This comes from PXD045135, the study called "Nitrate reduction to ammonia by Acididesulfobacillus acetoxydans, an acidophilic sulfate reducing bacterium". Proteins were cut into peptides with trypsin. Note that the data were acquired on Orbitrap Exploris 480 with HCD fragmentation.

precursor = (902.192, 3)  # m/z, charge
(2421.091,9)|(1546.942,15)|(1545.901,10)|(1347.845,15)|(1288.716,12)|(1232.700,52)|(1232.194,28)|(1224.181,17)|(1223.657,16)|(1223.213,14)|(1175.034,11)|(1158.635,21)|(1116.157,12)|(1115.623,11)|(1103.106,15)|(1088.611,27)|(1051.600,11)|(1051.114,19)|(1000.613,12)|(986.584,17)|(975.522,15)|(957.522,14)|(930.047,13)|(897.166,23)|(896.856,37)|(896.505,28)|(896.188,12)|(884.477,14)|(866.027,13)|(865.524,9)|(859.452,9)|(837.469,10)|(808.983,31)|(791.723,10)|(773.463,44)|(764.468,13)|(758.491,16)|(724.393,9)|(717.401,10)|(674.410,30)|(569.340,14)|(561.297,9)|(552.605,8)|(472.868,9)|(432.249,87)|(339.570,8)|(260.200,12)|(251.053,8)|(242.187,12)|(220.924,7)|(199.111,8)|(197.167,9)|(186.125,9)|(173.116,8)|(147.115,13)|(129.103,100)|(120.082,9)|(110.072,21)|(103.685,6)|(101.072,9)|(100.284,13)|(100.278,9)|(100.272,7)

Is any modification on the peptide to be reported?
None to report.

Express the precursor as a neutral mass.
The expression (m/z − 1.00728) × 3 evaluates to 2703.554 Da.

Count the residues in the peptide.
Number of residues: 24.

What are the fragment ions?
ion	m/z
y1+ +K	147.12
y2+ +L	260.20
y7+	758.49
y9+ +NK	1000.61
y10++ +H	569.34
y12++ +PL	674.41
y14+ +PT	1545.90
y14++	773.46
y15++ +A	808.98
y16++ +I	865.52
y17++ +E	930.05
y18++ +L	986.58
y19++ +E	1051.11
y21++ +SQ	1158.64
y22++ +F	1232.19
y23++ +I	1288.72
b2+ +KI	242.19
b8+	975.52
b9+ +I	1088.61
y1-H2O+	129.10
y14-H2O++	764.47
y22-NH3++	1223.66
b3-H2O++	186.13
b8-H2O+	957.52
parent-H2O+++	896.19
parent-NH3+++	896.51
internal PT	199.11
Imm-Q	101.07
Imm-H	110.07
Imm-F	120.08
y16++ M+1	866.03
y22++ M+1	1232.70

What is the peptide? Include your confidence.
- KIFSQELEIAPTPLHNKGTVLQLK (99%)

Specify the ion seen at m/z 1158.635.
That's y21++ at m/z 1158.635, in other words the last 21 residues (SQELEIAPTPLHNKGTVLQLK), charge 2+.